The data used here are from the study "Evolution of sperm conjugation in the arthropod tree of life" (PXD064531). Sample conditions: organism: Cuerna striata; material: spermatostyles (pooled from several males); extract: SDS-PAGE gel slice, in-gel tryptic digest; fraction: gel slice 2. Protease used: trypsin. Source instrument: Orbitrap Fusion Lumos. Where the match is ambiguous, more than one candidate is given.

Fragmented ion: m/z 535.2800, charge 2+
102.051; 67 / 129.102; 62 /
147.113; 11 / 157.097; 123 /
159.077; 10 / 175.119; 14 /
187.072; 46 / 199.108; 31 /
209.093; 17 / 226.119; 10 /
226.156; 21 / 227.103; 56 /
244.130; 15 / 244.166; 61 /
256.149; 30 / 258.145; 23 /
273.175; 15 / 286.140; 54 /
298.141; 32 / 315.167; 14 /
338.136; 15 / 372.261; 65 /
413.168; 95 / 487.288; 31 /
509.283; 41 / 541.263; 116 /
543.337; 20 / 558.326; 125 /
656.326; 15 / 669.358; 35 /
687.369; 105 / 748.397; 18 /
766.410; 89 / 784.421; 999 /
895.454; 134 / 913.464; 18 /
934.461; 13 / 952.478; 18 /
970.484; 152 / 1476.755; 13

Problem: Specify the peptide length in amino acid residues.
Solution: 10 amino acid residues.

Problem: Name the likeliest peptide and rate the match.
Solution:
1. VGEPEADKPK, near certain, 99%

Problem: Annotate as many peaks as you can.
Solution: 129.102 a2, 147.113 y1, 157.097 b2, 159.077 int(GE-28), 187.072 int(GE), 199.108 int(EP-28), 209.093 int(EP-18), 226.156 y2-18, 227.103 int(EP), 244.130 int(DK), 244.166 y2, 258.145 a3, 286.140 b3, 298.141 int(PEA), 315.167 int(ADK), 372.261 y3, 413.168 int(GEPE), 487.288 y4, 541.263 int(PEADK), 558.326 y5, 669.358 y6-18, 687.369 y6, 766.410 y7-18, 784.421 y7, 895.454 y8-18, 913.464 y8, 952.478 y9-18, 970.484 y9

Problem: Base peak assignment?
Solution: The ion y7 accounts for m/z 784.421: the last 7 residues (PEADKPK), charge 1+.

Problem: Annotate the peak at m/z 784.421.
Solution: m/z 784.421, ion y7, the last 7 residues (PEADKPK), charge 1+.

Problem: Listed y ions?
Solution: y1, y2, y3, y4, y5, y6, y7, y8 and y9.